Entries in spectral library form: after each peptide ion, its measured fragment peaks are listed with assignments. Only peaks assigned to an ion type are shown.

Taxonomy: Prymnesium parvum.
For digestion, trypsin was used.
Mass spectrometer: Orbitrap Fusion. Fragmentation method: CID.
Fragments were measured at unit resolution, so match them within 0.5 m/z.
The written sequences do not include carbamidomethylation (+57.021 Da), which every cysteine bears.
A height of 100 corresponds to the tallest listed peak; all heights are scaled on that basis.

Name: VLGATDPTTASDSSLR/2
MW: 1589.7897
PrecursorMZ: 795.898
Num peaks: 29
313.2 4 a4
341.2 6 b4
424.3 9 b5-H2O
442.3 5 b5
462.2 10 y4
539.3 16 b6-H2O
557.3 29 b6
577.3 5 y5
625.9 4 y12(2+)
664.3 23 y6
689.9 27 y14(2+)
735.4 16 y7
737.4 3 b8-H2O
746.4 5 y15(2+)
755.4 4 b8
786.9 33 prec-H2O(2+)
836.4 11 y8
838.4 4 b9-H2O
856.6 5 b9
909.4 4 b10-H2O
927.5 11 b10
937.5 5 y9
1014.5 3 b11
1016.5 7 y10-H2O
1034.5 100 y10
1129.6 6 b12
1149.5 43 y11
1250.7 33 y12
1378.6 9 y14
Assignment confidence: firm, 99%

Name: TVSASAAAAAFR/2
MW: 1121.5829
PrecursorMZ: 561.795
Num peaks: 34
173.2 20 a2
175.2 3 y1
201.2 22 b2
270.2 3 b3-H2O
288.2 4 b3
322.2 26 y2
341.2 9 b4-H2O
359.2 5 b4
393.3 31 y3
428.2 5 b5-H2O
446.2 6 b5
461.8 9 y10(2+)
464.3 33 y4
499.3 13 b6-H2O
517.3 12 b6 or y5-H2O
535.3 31 y5
552.7 41 prec-H2O(2+)
588.3 7 b7
606.4 43 y6
641.3 12 b8-H2O
659.3 10 b8
677.4 25 y7
712.4 10 b9-H2O
730.4 10 b9
764.5 25 y8
765.4 3 y8 iso1
783.4 9 b10-H2O
801.4 11 b10
835.5 10 y9
904.5 3 y10-H2O
922.5 100 y10
923.4 4 y10 iso1
930.5 2 b11-H2O
948.5 4 b11
Assignment confidence: firm, 99%